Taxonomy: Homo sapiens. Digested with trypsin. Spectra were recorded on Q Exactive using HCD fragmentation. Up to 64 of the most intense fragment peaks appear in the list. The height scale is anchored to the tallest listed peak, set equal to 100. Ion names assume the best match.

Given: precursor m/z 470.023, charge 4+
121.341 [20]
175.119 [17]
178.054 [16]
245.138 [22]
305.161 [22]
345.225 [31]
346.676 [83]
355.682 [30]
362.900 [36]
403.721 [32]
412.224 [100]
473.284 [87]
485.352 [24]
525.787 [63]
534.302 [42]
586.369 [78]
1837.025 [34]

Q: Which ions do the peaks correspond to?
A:
175.119	y1 +R
345.225	y3 +GL
473.284	y4 +Q
586.369	y5 +L
305.161	b5 2+
355.682	b6 2+ +T
412.224	b7 2+ +L
525.787	b9 2+ +LN
346.676	b6-H2O 2+

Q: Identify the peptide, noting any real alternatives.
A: RDSHLTLLNQLLQGLR
Match confidence: very high

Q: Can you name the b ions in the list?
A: b5, b6, b7 and b9.

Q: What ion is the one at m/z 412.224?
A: The ion at m/z 412.224 is b7 2+, corresponding to the first 7 residues (RDSHLTL), charge 2+.

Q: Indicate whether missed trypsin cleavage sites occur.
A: The chain stayed uncut after R1, which makes 1.